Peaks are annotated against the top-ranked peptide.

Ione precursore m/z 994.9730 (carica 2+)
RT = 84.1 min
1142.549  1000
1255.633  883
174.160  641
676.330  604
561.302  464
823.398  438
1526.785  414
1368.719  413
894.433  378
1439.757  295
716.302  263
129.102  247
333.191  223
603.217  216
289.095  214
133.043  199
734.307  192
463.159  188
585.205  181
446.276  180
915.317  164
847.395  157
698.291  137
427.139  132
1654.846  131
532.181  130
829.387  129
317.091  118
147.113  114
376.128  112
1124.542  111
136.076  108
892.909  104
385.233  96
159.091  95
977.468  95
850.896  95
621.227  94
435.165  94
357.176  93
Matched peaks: [(147.113, "y1+ +K"), (333.191, "y2+ +W"), (446.276, "y3+ +L"), (561.302, "y4+ +D"), (676.330, "y5+ +N[Deamidated]"), (823.398, "y6+ +F"), (894.433, "y7+ +A"), (1142.549, "y9+ +FT"), (1255.633, "y10+ +L"), (1368.719, "y11+ +I"), (1439.757, "y12+ +A"), (1526.785, "y13+ +S"), (1654.846, "y15+ +GA"), (463.159, "b5+"), (621.227, "b7+ +SA"), (734.307, "b8+ +I"), (847.395, "b9+ +L"), (129.102, "y1-H2O+"), (977.468, "y8-H2O+"), (1124.542, "y9-H2O+"), (317.091, "b3-H2O+"), (532.181, "b6-H2O+"), (603.217, "b7-H2O+"), (716.302, "b8-H2O+"), (829.387, "b9-H2O+"), (435.165, "a5+"), (289.095, "internal C[Carbamidomethyl]GA"), (376.128, "internal SC[Carbamidomethyl]GA"), (133.043, "C(cam) immonium"), (159.091, "W immonium")]
Possible sequences:
1. SSC[Carbamidomethyl]GASAILFTAFN[Deamidated]DLWK (high, 99%)
Modified residues: carbamidomethylation on C3 and deamidation on N14
Elemental formula: C90H133N21O28S
Calculated mass: 1987.9350 Da
Error: -1.8 ppm
Matched intensity: 82%
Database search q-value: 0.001
From protein: Cell surface mannoprotein MP65 (MP65, Q59XX2)
Protein positions: 345-362
Precursor neutral mass: 1987.931 Da

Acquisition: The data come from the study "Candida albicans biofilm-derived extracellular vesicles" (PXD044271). The sample was prepared from Candida albicans. The sample: strain: SC5314; material: biofilm-derived extracellular vesicles; medium: RPMI 1640 with HEPES; time: 48 h biofilm growth. Digestion protease: trypsin. Data acquired on Q Exactive HF.